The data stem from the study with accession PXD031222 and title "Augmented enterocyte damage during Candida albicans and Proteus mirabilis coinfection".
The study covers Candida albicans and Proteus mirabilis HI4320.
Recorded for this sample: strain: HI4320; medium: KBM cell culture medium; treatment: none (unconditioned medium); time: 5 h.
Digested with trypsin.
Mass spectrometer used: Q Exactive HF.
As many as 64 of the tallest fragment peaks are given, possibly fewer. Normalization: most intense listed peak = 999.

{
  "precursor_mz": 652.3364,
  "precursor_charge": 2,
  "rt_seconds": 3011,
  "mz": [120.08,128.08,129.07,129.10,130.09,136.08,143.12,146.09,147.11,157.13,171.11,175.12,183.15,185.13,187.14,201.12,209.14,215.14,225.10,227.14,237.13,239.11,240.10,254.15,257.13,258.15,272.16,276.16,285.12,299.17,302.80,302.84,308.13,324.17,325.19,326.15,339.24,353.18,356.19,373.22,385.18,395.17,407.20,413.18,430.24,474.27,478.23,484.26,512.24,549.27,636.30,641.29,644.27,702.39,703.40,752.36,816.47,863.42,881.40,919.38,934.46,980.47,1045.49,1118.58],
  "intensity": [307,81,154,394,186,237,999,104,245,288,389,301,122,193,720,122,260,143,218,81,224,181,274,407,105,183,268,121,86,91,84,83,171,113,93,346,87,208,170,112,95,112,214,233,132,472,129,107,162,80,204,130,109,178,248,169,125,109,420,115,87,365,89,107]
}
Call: QQLANISAAMEK, confident
Modified residues: none; Theoretical neutral mass: 1302.6602 Da; Share of listed intensity explained: 21%; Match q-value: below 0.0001; Species: Proteus mirabilis; Neutral mass: 1302.658 Da; Residues whose order the peaks leave open: N5-I6
Fragment matches: {"129.10": "y1-H2O", "130.09": "y1-NH3", "147.11": "y1", "239.11": "b2-H2O", "240.10": "b2-NH3", "257.13": "b2", "258.15": "y2-H2O", "276.16": "y2", "353.18": "b3-NH3", "407.20": "y3", "478.23": "y4", "549.27": "y5", "636.30": "y6", "863.42": "y8", "934.46": "y9"}